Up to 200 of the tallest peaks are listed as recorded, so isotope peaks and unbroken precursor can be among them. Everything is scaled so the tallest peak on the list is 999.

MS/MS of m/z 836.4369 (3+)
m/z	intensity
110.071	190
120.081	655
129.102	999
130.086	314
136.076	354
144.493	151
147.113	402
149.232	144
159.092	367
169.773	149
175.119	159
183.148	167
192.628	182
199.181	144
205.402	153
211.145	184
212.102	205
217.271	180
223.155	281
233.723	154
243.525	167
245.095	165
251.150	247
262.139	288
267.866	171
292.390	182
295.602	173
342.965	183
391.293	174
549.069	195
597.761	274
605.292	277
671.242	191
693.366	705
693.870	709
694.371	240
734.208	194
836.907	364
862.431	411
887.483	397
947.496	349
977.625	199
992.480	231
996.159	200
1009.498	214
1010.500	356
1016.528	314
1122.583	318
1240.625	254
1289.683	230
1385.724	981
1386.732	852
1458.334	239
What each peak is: y1+ 147.113, y2+ 262.139, y8+ 887.483, y9+ 1016.528, y13+ 1385.724, y13++ 693.366, b7+ 862.431, b8+ 1009.498, b9+ 1122.583, y1-H2O+ 129.102, y1-NH3+ 130.086, b8-NH3+ 992.480, F immonium 120.081, y13++ isotope 693.870, y13++ 2nd isotope 694.371, y13+ isotope 1386.732
Rank 1: KEFETNLFIPGSKEGLNVELDK (0.90)
Molecular formula: C113H179N27O37
Monoisotopic mass: 2506.2955 Da
Mass error: -2.6 ppm
Explained intensity: 50%
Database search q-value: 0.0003
Protein: succinate dehydrogenase (sdhA, A0A0S3UKA6)
Organism: Prevotella intermedia
Observed mass: 2506.289 Da
Order not shown by the fragments: K1-L7, P10-K13, G15-L20

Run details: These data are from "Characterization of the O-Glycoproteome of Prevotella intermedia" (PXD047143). Source organism: Prevotella intermedia ATCC 25611 = DSM 20706. Experimental condition: strain: ATCC 25611. Digestion enzyme: trypsin. The data come from Orbitrap Fusion Lumos.